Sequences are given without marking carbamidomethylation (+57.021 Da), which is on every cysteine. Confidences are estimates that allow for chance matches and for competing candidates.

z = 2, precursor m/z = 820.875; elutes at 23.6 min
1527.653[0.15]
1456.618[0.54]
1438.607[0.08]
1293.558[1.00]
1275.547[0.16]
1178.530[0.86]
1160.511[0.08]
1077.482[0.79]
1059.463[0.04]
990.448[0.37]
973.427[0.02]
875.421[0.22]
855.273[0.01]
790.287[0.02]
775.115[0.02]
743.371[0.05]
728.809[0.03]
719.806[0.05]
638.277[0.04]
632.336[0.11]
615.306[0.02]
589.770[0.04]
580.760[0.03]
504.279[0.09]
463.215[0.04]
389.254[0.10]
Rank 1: LAYTAHLEEDYCR
ID confidence: highly likely
Mods: only the fixed ones
Precursor neutral mass: 1639.735 Da
Assignments: 1293.558 is y10, 1456.618 is y11, 728.809 is y11 2+, 1527.653 is y12, 1275.547 is y10-H2O, 638.277 is y10-H2O 2+, 1438.607 is y11-H2O, 719.806 is y11-H2O 2+

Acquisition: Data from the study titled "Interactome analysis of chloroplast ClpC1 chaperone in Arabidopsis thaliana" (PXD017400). Sample: Arabidopsis thaliana. Experimental condition: material: rosette leaf, StrepTactin affinity eluate. The proteins had been digested by trypsin. MS instrument: Q Exactive.